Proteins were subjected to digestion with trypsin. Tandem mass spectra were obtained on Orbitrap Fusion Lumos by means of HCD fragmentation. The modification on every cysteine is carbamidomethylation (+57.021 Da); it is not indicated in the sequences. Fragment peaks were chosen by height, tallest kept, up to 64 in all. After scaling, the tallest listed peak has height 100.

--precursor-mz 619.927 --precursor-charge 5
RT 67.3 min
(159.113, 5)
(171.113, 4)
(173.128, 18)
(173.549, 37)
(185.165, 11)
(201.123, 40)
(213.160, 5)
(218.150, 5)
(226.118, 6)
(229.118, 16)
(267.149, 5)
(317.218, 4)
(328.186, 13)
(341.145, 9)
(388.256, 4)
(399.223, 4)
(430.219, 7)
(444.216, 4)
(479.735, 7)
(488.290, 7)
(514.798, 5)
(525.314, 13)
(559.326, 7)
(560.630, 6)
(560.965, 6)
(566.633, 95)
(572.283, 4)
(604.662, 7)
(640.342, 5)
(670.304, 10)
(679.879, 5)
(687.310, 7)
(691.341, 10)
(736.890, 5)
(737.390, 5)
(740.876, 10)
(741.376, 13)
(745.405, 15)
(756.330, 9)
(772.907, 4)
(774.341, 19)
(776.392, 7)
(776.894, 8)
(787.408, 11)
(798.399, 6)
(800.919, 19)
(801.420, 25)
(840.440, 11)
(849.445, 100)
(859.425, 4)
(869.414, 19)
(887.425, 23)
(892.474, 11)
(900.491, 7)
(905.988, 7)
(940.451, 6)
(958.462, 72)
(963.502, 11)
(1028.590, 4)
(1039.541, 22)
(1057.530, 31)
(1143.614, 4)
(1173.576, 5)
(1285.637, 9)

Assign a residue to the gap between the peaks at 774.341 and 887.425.
Peak-to-peak difference 113.084; matches leucine or isoleucine (L/I), residue mass 113.084.

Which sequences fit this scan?
SVTHFDSLAVIDIPGADTLDKLFDHAVAK (prob. 99%)

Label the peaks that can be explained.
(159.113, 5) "y3(2+)"
(171.113, 4) "int(AV)"
(173.128, 18) "none"
(173.549, 37) "none"
(185.165, 11) "int(VI-28)"
(201.123, 40) "y2-17"
(213.160, 5) "int(VI)"
(218.150, 5) "y2"
(226.118, 6) "int(PGA)"
(229.118, 16) "int(ID)"
(267.149, 5) "none"
(317.218, 4) "y3"
(328.186, 13) "int(VID)"
(341.145, 9) "int(PGAD)"
(388.256, 4) "y4"
(399.223, 4) "int(AVID)"
(430.219, 7) "none"
(444.216, 4) "b8(2+)"
(479.735, 7) "b9(2+)"
(488.290, 7) "none"
(514.798, 5) "y9(2+)"
(525.314, 13) "y5"
(559.326, 7) "none"
(560.630, 6) "none"
(560.965, 6) "none"
(566.633, 95) "y16(3+)"
(572.283, 4) "b5"
(604.662, 7) "none"
(640.342, 5) "y6"
(670.304, 10) "none"
(679.879, 5) "none"
(687.310, 7) "b6"
(691.341, 10) "none"
(736.890, 5) "y13(2+)"
(737.390, 5) "y13(2+) M+1"
(740.876, 10) "none"
(741.376, 13) "none"
(745.405, 15) "none"
(756.330, 9) "b7-18"
(772.907, 4) "none"
(774.341, 19) "b7"
(776.392, 7) "none"
(776.894, 8) "none"
(787.408, 11) "y7"
(798.399, 6) "none"
(800.919, 19) "y15(2+)"
(801.420, 25) "y15(2+) M+1"
(840.440, 11) "y16-18(2+)"
(849.445, 100) "y16(2+)"
(859.425, 4) "a8"
(869.414, 19) "b8-18"
(887.425, 23) "b8"
(892.474, 11) "none"
(900.491, 7) "y8"
(905.988, 7) "y17(2+)"
(940.451, 6) "b9-18"
(958.462, 72) "b9"
(963.502, 11) "y18(2+)"
(1028.590, 4) "y9"
(1039.541, 22) "none"
(1057.530, 31) "b10"
(1143.614, 4) "y10"
(1173.576, 5) "none"
(1285.637, 9) "b12"